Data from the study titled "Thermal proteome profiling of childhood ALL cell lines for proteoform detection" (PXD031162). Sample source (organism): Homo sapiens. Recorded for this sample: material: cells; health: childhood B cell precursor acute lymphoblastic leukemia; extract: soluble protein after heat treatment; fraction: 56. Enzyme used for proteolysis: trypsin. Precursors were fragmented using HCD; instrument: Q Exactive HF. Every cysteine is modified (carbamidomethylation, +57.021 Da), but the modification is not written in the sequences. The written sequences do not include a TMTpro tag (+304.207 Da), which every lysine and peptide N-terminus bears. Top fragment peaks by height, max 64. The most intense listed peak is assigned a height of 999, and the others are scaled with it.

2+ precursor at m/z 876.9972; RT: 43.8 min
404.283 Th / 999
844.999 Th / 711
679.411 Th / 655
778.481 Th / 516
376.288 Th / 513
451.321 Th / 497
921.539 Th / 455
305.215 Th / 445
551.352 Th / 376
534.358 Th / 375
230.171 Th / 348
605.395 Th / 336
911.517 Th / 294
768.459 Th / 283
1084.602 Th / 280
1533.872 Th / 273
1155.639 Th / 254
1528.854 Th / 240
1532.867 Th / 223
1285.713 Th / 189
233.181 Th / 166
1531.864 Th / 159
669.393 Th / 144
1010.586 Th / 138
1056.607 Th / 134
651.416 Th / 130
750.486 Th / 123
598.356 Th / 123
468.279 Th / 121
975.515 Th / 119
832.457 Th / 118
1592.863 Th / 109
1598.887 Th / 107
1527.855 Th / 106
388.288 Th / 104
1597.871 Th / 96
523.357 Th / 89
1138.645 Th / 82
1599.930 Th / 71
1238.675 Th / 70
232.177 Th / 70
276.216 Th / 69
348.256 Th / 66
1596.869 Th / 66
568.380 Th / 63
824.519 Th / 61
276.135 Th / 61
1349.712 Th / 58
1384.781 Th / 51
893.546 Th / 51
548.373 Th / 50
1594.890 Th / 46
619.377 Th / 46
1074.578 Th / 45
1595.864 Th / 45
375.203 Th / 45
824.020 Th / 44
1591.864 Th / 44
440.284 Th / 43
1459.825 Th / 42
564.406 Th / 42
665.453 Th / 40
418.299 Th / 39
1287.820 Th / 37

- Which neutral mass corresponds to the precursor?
  That works out to 1751.980 Da: (m/z − 1.00728) × 2.

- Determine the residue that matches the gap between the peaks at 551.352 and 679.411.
  The residue mass of glutamine (Q) is 128.059, which matches the gap of 128.059.

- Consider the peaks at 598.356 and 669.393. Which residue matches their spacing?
  The residue matching the gap of 71.037 is alanine (A), residue mass 71.037.

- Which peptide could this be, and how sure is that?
  VFQVE[Methyl]YAM[Oxidation]K
Confidence: 90%

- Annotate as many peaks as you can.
  404.283 [b(1)], 844.999 [precursor-CH4SO++], 679.411 [b(3)], 778.481 [b(4)], 376.288 [a(1)], 451.321 [y(1)], 921.539 [b(5)], 305.215 [intact tag], 551.352 [b(2)], 534.358 [y(2)-CH4SO], 605.395 [y(3)-CH4SO], 911.517 [y(5)-CH4SO], 768.459 [y(4)-CH4SO], 1084.602 [b(6)], 1155.639 [b(7)], 1285.713 [y(8)-CH4SO], 669.393 [y(3)], 1010.586 [y(6)-CH4SO], 1056.607 [a(6)], 651.416 [a(3)], 750.486 [a(4)], 598.356 [y(2)], 975.515 [y(5)], 832.457 [y(4)], 523.357 [a(2)], 1138.645 [y(7)-CH4SO], 1238.675 [b(8)-CH4SO], 276.135 [int. FQ], 1349.712 [y(8)], 893.546 [a(5)], 1074.578 [y(6)], 375.203 [int. FQV]